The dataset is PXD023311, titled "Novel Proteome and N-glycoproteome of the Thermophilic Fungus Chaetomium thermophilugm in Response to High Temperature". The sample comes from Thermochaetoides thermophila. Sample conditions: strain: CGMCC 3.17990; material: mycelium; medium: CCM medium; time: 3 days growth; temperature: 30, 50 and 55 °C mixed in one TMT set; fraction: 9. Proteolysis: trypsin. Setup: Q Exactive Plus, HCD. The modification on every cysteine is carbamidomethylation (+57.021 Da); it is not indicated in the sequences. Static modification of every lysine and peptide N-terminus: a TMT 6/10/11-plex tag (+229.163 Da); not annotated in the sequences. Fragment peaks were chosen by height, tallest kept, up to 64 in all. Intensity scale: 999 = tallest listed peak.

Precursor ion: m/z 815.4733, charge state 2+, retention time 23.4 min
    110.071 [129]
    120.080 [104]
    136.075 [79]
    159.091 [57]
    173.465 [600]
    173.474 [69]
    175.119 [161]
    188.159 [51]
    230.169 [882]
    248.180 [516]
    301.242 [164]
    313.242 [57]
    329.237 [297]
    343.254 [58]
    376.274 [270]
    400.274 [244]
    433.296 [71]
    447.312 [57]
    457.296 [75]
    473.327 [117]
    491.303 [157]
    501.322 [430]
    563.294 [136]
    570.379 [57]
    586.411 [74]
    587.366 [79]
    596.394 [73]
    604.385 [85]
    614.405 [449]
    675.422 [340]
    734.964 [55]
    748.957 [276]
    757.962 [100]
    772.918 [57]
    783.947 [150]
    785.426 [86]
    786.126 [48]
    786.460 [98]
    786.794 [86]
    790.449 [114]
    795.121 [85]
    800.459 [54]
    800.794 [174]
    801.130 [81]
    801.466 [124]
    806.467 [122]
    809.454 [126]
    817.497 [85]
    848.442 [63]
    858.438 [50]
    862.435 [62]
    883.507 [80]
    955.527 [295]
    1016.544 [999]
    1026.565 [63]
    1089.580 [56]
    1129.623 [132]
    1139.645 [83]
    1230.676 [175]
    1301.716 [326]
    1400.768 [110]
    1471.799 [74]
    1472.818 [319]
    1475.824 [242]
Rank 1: VATLPEDALKN[Deamidated] (prob. 0.99)
Modifications: deamidation on N11 | Molecular formula: C67[13C]8H126N14[15N]2O23 | Mass error: -4.3 ppm | Intensity explained: 54% | Backbone bonds with an ion: 9 of 10 | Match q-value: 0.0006 | Protein match: Saccharopine dehydrogenase [NAD(+), L-lysine-forming] (CTHT_0060440, G0SF14) | Location: 382-392 | Order not shown by the fragments: P5-E6
Interpreted peaks: cleaved tag at 230.17 | a(1) at 301.24 | b(1) at 329.24 | b(2) at 400.27 | a(3) at 473.33 | y(2) at 491.30 | b(3) at 501.32 | a(4) at 586.41 | b(4)-H2O at 596.39 | y(3) at 604.39 | b(4) at 614.41 | y(4) at 675.42 | b(10)++ at 748.96 | y(5) at 790.45 | precursor-H2O++ at 806.47 | internal PEDALK at 883.51 | b(7) at 955.53 | y(7) at 1016.54 | b(8) at 1026.57 | y(8) at 1129.62 | b(9) at 1139.65 | y(9) at 1230.68 | y(10) at 1301.72